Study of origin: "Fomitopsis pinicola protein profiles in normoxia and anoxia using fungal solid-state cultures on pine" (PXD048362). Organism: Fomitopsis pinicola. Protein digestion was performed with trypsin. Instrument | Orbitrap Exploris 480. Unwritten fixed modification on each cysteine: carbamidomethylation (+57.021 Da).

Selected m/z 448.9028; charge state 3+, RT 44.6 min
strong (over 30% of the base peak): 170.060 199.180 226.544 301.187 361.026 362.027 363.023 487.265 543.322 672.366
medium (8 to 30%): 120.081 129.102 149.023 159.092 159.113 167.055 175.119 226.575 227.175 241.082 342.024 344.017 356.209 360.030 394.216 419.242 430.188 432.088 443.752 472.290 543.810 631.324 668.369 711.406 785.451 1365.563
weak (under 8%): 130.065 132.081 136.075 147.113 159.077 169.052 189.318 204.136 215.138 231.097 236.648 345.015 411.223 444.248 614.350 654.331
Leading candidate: EELSVRPDLMR
ID confidence: 99%
Modified residues: none | Elemental formula: C56H97N17O19S | Monoisotopic mass: 1343.6867 Da | Matched intensity: 16% | Backbone bonds with an ion: 7 of 10 | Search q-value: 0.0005 | Order not shown by the fragments: P7-D8, L9-M10
Marked peaks:
175.119	y1
419.242	y3
631.324	y5
394.216	y6^2+
443.752	y7^2+
487.265	y8^2+
543.810	y9^2+
241.082	b2-H2O
231.097	a2